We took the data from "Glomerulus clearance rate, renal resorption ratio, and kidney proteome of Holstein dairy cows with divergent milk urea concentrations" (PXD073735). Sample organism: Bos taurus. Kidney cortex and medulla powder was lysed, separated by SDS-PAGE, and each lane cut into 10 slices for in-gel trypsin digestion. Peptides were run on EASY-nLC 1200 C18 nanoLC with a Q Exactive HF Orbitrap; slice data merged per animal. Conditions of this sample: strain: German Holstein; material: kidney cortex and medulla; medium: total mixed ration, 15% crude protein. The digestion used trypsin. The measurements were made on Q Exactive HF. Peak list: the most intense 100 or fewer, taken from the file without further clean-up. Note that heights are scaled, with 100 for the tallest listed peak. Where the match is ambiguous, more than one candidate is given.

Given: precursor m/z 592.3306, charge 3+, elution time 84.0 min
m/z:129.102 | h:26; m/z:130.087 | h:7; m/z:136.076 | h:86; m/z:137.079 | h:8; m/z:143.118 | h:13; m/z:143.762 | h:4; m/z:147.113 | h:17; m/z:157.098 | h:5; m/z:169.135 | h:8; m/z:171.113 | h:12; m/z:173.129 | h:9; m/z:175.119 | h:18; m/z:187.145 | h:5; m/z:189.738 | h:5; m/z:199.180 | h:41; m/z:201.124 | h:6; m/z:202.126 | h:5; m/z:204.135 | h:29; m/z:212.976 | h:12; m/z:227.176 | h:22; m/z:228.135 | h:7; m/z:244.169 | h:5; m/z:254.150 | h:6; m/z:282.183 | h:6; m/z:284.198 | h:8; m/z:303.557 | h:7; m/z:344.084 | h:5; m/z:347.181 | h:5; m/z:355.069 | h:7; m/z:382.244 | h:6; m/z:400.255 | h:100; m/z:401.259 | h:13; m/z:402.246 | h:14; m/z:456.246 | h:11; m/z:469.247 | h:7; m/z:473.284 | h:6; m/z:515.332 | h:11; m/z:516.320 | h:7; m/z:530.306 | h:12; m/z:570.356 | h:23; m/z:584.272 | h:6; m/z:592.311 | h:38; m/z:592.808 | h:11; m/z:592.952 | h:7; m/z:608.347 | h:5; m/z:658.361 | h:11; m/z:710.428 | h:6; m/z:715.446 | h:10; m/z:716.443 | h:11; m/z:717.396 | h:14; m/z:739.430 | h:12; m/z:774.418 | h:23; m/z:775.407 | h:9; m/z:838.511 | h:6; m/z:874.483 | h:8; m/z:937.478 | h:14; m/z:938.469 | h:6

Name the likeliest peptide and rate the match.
{"ILGLGDLGVYGM[Oxidation]GIPVGK": 0.99}

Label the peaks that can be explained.
400.26: y4
136.08: immonium Y
199.18: a2
204.14: y2
129.10: y1-H2O
570.36: y6
774.42: y8
227.18: b2
147.11: y1
937.48: y9
717.40: y7
143.12: internal LG-CO
401.26: y4 M+1
739.43: b8
171.11: internal LG
284.20: b3
137.08: immonium Y M+1
130.09: y1-NH3
469.25: y9(2+)
228.14: internal GLG
838.51: b9
254.15: internal PVG
382.24: y4-H2O
157.10: internal GV